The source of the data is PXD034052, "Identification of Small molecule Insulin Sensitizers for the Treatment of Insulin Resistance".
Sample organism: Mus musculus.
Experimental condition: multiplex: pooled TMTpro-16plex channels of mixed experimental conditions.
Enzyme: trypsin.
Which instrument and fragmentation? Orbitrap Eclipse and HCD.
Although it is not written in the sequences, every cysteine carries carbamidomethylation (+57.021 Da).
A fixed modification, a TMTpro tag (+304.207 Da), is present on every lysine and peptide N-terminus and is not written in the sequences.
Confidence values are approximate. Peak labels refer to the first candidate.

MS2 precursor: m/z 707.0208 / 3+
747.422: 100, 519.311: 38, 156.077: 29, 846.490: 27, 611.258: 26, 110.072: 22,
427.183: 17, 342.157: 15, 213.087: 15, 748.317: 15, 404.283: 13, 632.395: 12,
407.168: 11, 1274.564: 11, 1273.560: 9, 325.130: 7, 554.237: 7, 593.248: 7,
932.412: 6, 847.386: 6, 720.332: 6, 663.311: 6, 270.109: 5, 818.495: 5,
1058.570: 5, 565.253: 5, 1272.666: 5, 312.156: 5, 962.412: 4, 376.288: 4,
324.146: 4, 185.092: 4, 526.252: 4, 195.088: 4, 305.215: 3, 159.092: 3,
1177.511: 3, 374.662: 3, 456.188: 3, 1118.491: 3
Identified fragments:
110.072: H immonium
156.077: y1+
159.092: W immonium
185.092: PD-CO internal
195.088: HG internal
213.087: PD internal
270.109: GPD internal
305.215: tag ion
312.156: DVP internal
324.146: y2-H2O+
342.157: y2+
374.662: y6++
376.288: a1+
404.283: b1+
407.168: HGPD internal
427.183: DVPD internal
456.188: GPDW internal
519.311: b2+
526.252: PDVDV internal
554.237: y4+
593.248: y5-H2O+
611.258: y5+
632.395: b3+
663.311: PDVDVH internal
747.422: b4+
748.317: y6+
818.495: a5+
846.490: b5+
847.386: y7+
962.412: y8+
1058.570: b7+
1272.666: b9+
1273.560: y11+
1274.564: y11+ isotope
Best hit: VDIDVPDVDVHGPDWH (99%)
Modified residues: only the fixed ones
Monoisotopic mass: 2118.0343 Da
Precursor mass error: +3.0 ppm
Explained intensity: 94%
Backbone bonds with an ion: 13 of 15
Protein: AHNAK nucleoprotein (Ahnak, E9Q616)